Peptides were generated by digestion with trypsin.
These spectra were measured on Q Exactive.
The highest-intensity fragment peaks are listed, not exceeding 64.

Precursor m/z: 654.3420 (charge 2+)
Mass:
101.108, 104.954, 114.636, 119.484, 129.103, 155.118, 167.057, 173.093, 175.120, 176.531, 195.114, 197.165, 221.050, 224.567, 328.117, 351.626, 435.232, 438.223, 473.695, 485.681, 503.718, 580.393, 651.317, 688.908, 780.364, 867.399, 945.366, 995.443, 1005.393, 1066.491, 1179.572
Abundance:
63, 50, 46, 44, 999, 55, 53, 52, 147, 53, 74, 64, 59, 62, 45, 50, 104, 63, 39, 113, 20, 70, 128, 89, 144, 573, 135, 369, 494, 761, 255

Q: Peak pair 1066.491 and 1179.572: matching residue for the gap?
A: Here the gap is 113.081, a match for leucine or isoleucine (L/I) with its residue mass of 113.084.

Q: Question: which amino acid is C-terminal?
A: Arginine, R.

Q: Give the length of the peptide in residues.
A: A total of 12 residues.

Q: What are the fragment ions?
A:
175.120,y1 +R
651.317,y6
780.364,y7 +E
867.399,y8 +S
995.443,y9 +Q
1066.491,y10 +A
1179.572,y11 +L
101.108,a1

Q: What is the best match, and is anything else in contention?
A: KLAQSEAANYGR (very strong)

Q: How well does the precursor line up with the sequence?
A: Calculated m/z: 654.3388; error: +5.0 ppm.

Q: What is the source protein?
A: SAF domain protein (FUT82_11785, A0A0B7H211, Treponema phagedenis), residues 327 to 338.